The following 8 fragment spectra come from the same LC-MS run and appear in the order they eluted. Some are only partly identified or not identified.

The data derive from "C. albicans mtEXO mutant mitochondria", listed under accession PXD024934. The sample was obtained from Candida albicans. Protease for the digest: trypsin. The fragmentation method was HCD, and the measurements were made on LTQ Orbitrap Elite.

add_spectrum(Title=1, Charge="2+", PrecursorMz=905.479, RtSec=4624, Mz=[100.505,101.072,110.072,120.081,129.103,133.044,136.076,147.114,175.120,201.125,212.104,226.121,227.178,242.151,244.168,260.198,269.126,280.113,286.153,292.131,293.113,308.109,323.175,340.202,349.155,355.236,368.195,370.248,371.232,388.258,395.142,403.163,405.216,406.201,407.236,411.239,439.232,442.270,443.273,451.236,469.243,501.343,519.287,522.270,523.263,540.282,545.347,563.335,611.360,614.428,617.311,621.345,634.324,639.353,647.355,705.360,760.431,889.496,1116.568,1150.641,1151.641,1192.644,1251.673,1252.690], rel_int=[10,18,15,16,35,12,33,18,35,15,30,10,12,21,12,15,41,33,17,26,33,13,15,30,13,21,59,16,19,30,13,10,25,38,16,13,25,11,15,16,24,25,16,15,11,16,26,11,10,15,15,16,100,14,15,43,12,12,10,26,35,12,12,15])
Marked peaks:
mz,ion
101.072,a1
175.120,y1
1150.641,y11
1151.641,y11 isotope
1251.673,y12
Best hit: QADGAITPPPDLNTGIAR via the M+3 peak (confidence 0.40)
Measured neutral mass: 1808.943 Da (M+3 peak)

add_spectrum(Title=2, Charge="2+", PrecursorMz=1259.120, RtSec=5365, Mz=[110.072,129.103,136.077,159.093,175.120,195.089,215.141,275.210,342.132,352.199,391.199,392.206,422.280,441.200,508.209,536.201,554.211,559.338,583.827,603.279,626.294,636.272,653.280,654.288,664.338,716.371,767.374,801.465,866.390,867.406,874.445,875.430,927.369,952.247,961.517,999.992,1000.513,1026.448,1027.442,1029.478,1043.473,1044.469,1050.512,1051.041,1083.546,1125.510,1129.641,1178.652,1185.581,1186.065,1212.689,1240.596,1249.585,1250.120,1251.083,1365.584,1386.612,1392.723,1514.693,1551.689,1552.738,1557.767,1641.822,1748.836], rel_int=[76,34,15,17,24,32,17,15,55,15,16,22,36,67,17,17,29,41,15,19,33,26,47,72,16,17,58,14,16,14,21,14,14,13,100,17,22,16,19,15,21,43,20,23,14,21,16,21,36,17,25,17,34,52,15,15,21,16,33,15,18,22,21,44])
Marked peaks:
mz,ion
110.072,immonium H
129.103,y1-H2O
275.210,y2
352.199,internal THL
422.280,y3
559.338,y4
626.294,a7
636.272,b7-H2O
654.288,b7
767.374,b8
801.465,y6
999.992,y17++
1129.641,y9
1249.585,precursor-NH3++
1386.612,b14
1748.836,y15
Best hit: ATAGDTHLGGQDFDTNLLEHFKK via the M+2 peak (confidence 0.55); ATAGDTHLGGQDFDTN[Deamidated]LLEHFKK via the M+1 peak (confidence 0.25); ATAGDTHLGGQ[Deamidated]DFDTNLLEHFKK via the M+1 peak (confidence 0.05)
The extra dalton could be deamidation or an isotope peak.
Protein's organism: Candida albicans
Measured neutral mass: 2516.225 Da (M+2 peak)

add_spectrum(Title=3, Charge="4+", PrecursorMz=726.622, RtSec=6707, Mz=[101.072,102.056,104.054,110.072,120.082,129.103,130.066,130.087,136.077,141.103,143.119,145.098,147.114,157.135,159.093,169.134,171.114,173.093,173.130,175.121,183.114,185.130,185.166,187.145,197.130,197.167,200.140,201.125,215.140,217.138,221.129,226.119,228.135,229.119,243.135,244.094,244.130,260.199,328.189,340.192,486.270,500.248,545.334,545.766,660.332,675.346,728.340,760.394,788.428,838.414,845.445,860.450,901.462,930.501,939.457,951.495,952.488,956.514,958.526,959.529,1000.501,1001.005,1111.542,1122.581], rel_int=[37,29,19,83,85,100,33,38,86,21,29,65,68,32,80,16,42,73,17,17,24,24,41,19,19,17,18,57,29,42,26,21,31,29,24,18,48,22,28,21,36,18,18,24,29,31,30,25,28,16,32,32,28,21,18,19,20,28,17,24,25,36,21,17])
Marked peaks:
mz,ion
101.072,immonium Q
102.056,immonium E
110.072,immonium H
129.103,y1-H2O
130.087,y1-NH3
136.077,immonium Y
145.098,a2
147.114,y1
159.093,immonium W
173.093,b2
226.119,b3-H2O
244.130,b3
486.270,y4
660.332,y6
860.450,y8
901.462,b9
959.529,y9
1000.501,y17++
1001.005,y17++ isotope
1122.581,y10
Best hit: TAAIESTLNPTWNEIHYVTVSSPNQK via the M+3 peak (confidence 0.85)
Backbone bonds with an ion: 9 of 25
Protein's organism: Candida albicans
Measured neutral mass: 2902.459 Da (M+3 peak)

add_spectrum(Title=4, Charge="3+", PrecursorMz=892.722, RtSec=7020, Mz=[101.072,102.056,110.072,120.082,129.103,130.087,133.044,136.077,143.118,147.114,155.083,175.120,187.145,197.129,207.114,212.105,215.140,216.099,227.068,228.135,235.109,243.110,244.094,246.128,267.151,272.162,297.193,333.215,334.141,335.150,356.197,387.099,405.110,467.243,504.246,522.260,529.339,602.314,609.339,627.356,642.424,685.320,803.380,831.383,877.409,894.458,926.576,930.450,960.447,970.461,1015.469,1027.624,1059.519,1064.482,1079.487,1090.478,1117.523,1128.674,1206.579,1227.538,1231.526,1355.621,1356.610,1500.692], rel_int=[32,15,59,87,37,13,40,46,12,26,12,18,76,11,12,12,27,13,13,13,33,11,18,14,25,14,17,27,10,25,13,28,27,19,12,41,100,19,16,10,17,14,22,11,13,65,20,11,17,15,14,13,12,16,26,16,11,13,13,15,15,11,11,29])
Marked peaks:
mz,ion
101.072,immonium Q
102.056,a1
110.072,immonium H
120.082,immonium F
133.044,immonium C(cam)
175.120,y1
227.068,b2-H2O
387.099,b3-H2O
405.110,b3
602.314,y5
803.380,y13++
831.383,y7
930.450,y8
1079.487,y17++
1090.478,y9
1227.538,y10
1355.621,y11
Best hit: EDC[Carbamidomethyl]IEEFFHLQHC[Carbamidomethyl]VNDC[Carbamidomethyl]VAPR via the M+1 peak (confidence 0.98)
Backbone bonds with an ion: 10 of 20
Protein's organism: Candida albicans
Measured neutral mass: 2675.144 Da (M+1 peak)

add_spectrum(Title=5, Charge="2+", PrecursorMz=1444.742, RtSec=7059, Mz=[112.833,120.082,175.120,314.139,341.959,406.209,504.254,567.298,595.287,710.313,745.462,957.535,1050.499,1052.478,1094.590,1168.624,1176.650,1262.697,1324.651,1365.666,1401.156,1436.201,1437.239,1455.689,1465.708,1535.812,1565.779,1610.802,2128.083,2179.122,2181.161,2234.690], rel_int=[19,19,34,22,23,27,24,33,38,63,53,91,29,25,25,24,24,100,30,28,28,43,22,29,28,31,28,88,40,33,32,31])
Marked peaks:
mz,ion
175.120,y1
406.209,y4
595.287,b6
710.313,b7
745.462,y7
957.535,y9
1052.478,b10
1094.590,y10
1262.697,y12
1436.201,precursor-NH3++
1535.812,y15
2179.122,y21
Best hit: GTLEGHN[Deamidated]GWVTSLATTPAHPDLLLSGSR (confidence 0.90)
Backbone bonds with an ion: 10 of 27
Protein's organism: Candida albicans
Measured neutral mass: 2887.469 Da

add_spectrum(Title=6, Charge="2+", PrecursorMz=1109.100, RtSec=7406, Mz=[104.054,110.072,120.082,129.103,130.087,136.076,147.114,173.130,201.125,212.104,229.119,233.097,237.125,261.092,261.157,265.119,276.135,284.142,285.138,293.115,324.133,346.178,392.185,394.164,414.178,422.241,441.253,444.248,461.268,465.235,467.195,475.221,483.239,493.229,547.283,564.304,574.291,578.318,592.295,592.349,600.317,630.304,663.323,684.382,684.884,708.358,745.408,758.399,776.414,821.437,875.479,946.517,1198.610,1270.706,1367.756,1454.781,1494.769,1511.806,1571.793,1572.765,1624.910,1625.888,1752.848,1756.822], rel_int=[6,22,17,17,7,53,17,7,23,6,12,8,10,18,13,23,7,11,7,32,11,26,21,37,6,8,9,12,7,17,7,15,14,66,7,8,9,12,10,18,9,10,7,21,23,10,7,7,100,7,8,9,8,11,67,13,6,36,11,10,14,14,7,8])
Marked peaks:
mz,ion
110.072,immonium H
120.082,immonium F
129.103,y1-H2O
130.087,y1-NH3
136.076,immonium Y
147.114,y1
173.130,a2
201.125,b2
212.104,internal PN
229.119,internal EV
237.125,internal TY-CO
265.119,internal TY
285.138,internal HF
293.115,internal YE
346.178,b3-H2O
392.185,internal YEV
394.164,internal TYE
422.241,internal PPNI
441.253,y3
465.235,a4
475.221,b4-H2O
483.239,internal PTHF
493.229,b4
564.304,a5
574.291,b5-H2O
578.318,y4
592.295,b5
592.349,internal PPNIAV
630.304,internal PTHFF
684.382,y12++
684.884,y12++ isotope
758.399,y6-H2O
776.414,y6
875.479,y7
946.517,y8
1270.706,y11
1367.756,y12
1454.781,y13
1494.769,y14-NH3
1511.806,y14
1624.910,y15
Best hit: VTYEVIGSPPNIAVPTHFFK via the M+1 peak (confidence 0.99)
Backbone bonds with an ion: 13 of 19
Protein's organism: Candida albicans
Measured neutral mass: 2216.185 Da (M+1 peak)

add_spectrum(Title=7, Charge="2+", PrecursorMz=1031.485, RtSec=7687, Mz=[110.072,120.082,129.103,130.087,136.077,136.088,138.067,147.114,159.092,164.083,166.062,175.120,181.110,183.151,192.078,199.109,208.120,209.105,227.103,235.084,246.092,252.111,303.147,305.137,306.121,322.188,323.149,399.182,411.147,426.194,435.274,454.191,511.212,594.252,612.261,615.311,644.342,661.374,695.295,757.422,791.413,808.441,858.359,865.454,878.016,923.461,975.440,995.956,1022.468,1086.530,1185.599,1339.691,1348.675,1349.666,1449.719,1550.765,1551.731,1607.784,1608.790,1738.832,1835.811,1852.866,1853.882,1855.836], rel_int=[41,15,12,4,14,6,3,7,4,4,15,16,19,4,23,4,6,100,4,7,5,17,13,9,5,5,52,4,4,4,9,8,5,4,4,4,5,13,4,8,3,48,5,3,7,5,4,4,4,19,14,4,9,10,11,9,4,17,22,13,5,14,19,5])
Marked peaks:
mz,ion
110.072,immonium H
120.082,immonium F
136.077,immonium Y
175.120,y1
181.110,a2
199.109,internal PE-CO
209.105,b2
227.103,internal PE
246.092,internal NM
252.111,internal HN
305.137,b3-H2O
306.121,b3-NH3
322.188,y2
323.149,b3
426.194,a4
435.274,y3
454.191,b4
511.212,b5
594.252,b6-H2O
612.261,b6
644.342,y5-NH3
661.374,y5
695.295,b7-H2O
791.413,y6-NH3
808.441,y6
858.359,b8-H2O
923.461,y7
975.440,b9
1022.468,precursor-NH3++
1086.530,y8
1185.599,y9
1348.675,y10
1449.719,y11
1550.765,y12
1607.784,y13
1608.790,y13 isotope
1738.832,y14
1852.866,y15
1853.882,y15 isotope
Best hit: AHNMGTTYVYDFPELFR via the M+1 peak (confidence 0.99)
Backbone bonds with an ion: 14 of 16
Protein's organism: Candida albicans
Measured neutral mass: 2060.955 Da (M+1 peak)

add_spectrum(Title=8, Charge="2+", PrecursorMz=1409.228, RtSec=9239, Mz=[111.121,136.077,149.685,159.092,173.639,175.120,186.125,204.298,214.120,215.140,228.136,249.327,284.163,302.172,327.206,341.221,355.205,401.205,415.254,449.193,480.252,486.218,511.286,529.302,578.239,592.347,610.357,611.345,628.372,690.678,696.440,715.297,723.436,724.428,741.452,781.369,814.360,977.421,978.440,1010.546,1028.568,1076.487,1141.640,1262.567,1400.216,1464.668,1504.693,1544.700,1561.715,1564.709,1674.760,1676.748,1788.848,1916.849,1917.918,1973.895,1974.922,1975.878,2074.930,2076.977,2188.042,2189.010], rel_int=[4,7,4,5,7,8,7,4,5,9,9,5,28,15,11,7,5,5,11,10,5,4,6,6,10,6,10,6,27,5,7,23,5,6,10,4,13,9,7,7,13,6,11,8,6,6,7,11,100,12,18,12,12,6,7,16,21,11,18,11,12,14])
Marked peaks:
mz,ion
136.077,immonium Y
175.120,y1
186.125,internal NV-CO
214.120,internal NV
215.140,internal TL
228.136,internal IN
284.163,b3-H2O
302.172,b3
327.206,internal INV
341.221,internal LIN
401.205,internal LTGE
415.254,b4
449.193,y3
486.218,internal PTTGE
511.286,b5-H2O
529.302,b5
578.239,y4
610.357,b6-H2O
611.345,b6-NH3
628.372,b6
715.297,y5
723.436,b7-H2O
724.428,b7-NH3
741.452,b7
781.369,y13++
814.360,y6
977.421,y7
1010.546,b10-H2O
1028.568,b10
1076.487,y8
1141.640,b11
1262.567,y10
1464.668,y12
1544.700,y13-NH3
1561.715,y13
1674.760,y14
2188.042,y19
Best hit: STLINVLTGELLPTTGEVYVHENC[Carbamidomethyl]R via the M+2 peak (confidence 0.99)
Backbone bonds with an ion: 17 of 24
Protein's organism: Candida albicans
Measured neutral mass: 2816.441 Da (M+2 peak)